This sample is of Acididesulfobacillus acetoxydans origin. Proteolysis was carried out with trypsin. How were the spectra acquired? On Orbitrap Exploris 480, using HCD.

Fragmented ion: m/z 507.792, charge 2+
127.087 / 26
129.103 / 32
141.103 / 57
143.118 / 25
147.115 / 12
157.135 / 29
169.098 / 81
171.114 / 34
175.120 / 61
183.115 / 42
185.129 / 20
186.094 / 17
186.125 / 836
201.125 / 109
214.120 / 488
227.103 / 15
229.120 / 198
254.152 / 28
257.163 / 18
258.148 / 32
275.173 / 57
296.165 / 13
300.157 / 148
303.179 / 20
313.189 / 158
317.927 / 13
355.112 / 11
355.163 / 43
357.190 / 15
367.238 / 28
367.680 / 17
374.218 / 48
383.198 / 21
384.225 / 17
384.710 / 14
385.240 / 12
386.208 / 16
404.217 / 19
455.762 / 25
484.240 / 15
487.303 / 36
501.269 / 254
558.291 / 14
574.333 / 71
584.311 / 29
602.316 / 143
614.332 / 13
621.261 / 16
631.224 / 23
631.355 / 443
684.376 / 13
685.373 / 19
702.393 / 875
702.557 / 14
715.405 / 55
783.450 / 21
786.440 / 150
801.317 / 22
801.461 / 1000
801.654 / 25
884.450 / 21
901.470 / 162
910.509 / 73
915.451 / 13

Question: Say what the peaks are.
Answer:
- y1, 175.120
- y2, 303.179
- y3, 374.218
- y4, 487.303
- y5, 574.333
- y6, 631.355
- y7, 702.393
- y8, 801.461
- b2, 214.120
- b3, 313.189
- b4, 384.225
- y3-NH3, 357.190
- y6-NH3, 614.332
- y7-H2O, 684.376
- y8-H2O, 783.450
- b3-NH3, 296.165
- a2, 186.125
- internal-VA-CO, 143.118
- internal-LA-CO, 157.135
- internal-VA, 171.114
- internal-SL-H2O, 183.115
- internal-LA, 185.129
- internal-SL, 201.125
- internal-GSL, 258.148

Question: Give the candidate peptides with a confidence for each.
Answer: NVVAGSLAQR
Confidence: very high
Lower-ranked matches: none close
Looks chimeric with: IDALTPEQK [z=2] - y1 147.115, b2 229.120, y2 275.173, b3 300.157, y3 404.217, y4 501.269, y5 602.316, y6 715.405, y7 786.440, y8 901.470